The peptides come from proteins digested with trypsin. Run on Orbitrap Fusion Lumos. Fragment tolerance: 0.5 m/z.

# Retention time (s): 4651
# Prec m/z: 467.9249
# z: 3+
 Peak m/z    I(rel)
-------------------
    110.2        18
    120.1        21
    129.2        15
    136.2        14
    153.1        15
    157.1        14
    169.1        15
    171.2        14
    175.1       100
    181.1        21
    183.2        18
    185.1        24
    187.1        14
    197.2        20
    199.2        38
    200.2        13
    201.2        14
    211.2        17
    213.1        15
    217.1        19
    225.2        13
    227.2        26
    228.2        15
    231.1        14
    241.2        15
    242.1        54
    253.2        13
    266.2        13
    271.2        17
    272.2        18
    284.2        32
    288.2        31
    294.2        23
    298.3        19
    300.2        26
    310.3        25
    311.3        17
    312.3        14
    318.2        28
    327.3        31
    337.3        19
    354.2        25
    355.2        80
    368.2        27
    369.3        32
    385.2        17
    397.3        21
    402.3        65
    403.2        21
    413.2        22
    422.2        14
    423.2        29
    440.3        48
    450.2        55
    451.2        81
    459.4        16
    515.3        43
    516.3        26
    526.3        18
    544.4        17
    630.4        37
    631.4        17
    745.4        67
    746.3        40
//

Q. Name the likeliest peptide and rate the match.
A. LLSETIDDLNIR 0.99

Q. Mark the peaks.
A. 175.1 is y1 | 199.2 is a2 | 227.2 is b2 | 271.2 is y2-NH3 | 288.2 is y2 | 385.2 is y3-NH3 | 402.3 is y3 | 403.2 is y3 iso1 | 515.3 is y4 | 526.3 is b5-H2O | 544.4 is b5 | 630.4 is y5 | 631.4 is y5 iso1 | 745.4 is y6 | 746.3 is y6 iso1